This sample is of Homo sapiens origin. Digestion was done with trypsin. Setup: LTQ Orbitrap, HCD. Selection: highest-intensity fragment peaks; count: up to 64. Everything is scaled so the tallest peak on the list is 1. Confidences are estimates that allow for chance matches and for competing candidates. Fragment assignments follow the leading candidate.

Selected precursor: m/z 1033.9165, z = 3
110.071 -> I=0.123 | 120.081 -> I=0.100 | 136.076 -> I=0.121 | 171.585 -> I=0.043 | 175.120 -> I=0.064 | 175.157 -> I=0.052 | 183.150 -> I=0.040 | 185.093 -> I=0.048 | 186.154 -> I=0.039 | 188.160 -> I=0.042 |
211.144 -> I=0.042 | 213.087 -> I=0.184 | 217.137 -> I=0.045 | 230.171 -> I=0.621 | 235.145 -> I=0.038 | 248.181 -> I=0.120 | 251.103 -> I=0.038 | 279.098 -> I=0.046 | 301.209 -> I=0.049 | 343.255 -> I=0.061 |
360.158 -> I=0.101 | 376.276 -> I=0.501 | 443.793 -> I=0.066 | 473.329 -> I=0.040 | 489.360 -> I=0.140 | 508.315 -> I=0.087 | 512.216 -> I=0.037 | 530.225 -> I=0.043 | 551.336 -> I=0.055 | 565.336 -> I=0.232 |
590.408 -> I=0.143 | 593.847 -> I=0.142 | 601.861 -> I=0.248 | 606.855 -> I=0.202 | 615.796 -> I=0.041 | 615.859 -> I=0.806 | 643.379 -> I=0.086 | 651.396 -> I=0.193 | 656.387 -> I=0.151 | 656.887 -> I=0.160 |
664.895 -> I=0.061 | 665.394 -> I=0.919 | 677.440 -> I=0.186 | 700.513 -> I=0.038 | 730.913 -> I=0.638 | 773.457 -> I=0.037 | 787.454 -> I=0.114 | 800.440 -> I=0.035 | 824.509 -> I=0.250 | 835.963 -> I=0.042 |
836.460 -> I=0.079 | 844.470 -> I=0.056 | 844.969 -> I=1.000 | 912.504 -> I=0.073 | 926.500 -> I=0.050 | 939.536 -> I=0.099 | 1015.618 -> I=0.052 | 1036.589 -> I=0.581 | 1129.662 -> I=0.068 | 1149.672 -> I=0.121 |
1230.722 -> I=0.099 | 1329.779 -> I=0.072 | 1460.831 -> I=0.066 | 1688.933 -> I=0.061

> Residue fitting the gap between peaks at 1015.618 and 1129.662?
A gap of 114.044 fits asparagine (N), residue mass 114.043.

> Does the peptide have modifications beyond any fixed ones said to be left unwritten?
Yes, it is modified: a TMT 6/10/11-plex tag on the N-terminus, a TMT 6/10/11-plex tag on K2 and a TMT 6/10/11-plex tag on K21.

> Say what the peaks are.
y1 376.276
y2 489.360
y3 590.408
y4 677.440
y5 824.509
y6 939.536
y7 1036.589
y8 1149.672
b1 343.255
b2 700.513
b4 2+ 443.793
b5 1015.618
b5 2+ 508.315
b6 1129.662
b6 2+ 565.336
b7 2+ 615.859
b8 1329.779
b8 2+ 665.394
b9 1460.831
b9 2+ 730.913
b10 2+ 787.454
b11 1688.933
b11 2+ 844.969
b12 2+ 926.500
b7-H2O 2+ 606.855
b8-H2O 2+ 656.387
b11-H2O 2+ 835.963
b11-NH3 2+ 836.460
internal LP-CO 183.150
internal PD-CO 185.093
internal LP 211.144
internal PD 213.087
internal DY-CO 251.103
internal DY 279.098
internal MID 360.158
immonium F 120.081
immonium Y 136.076
cleaved tag 230.171
b8-H2O 2+ isotope 656.887

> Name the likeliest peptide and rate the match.
1. [TMT6plex]-LK[TMT6plex]GEENTVMIDYVLPDFSTIK[TMT6plex] (prob. 99%)

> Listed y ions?
y1, y2, y3, y4, y5, y6, y7 and y8.

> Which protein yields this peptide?
Actin-related protein 6 (ACTR6, Q9GZN1), residues 225 to 245.